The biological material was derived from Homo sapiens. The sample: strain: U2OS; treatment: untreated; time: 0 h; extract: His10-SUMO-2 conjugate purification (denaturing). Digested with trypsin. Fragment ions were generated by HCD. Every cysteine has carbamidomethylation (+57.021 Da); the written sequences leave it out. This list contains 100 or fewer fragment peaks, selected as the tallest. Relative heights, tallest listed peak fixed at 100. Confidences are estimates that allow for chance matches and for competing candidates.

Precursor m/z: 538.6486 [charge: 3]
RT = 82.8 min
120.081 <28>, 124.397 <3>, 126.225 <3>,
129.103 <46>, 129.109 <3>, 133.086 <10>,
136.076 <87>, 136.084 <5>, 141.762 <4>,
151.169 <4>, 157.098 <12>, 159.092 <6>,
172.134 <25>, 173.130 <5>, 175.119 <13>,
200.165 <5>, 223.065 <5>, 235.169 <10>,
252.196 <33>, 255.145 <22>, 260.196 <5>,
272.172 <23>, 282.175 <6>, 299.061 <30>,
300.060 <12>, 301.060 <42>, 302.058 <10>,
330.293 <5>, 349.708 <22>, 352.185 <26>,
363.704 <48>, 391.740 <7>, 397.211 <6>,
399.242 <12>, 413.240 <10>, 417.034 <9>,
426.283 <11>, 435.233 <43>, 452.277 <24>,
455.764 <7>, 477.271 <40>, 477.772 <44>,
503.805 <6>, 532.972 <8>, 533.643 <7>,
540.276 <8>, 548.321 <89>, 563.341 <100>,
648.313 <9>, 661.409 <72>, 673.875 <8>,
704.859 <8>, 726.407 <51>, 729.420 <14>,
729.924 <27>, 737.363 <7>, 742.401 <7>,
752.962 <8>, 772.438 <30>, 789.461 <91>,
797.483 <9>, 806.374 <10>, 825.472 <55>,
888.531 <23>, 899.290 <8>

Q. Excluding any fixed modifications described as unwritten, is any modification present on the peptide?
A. Yes, it bears carbamylation on the N-terminus.

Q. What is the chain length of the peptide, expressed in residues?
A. It contains 12 residues.

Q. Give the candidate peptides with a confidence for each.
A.
#1 (+43.01)-LIRHYVQLLYPR (99%)

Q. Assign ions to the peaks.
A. 129.103 (a1), 136.076 (immonium Y), 157.098 (b1), 175.119 (y1), 255.145 (y2-NH3), 272.172 (y2), 282.175 (b4^2+), 363.704 (b5^2+), 413.240 (b6^2+), 426.283 (b3), 435.233 (y3), 477.271 (b7^2+), 477.772 (b7^2+ isotope), 532.972 (precursor-NH3^3+), 548.321 (y4), 563.341 (b4), 661.409 (y5), 726.407 (b5), 729.420 (y11^2+), 772.438 (y6-NH3), 789.461 (y6), 797.483 (a6), 825.472 (b6), 888.531 (y7)

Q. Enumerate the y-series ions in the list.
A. y1, y2, y3, y4, y5, y6, y7 and y11.

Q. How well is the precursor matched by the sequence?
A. The error is +2.3 ppm relative to the theoretical m/z of 538.6473.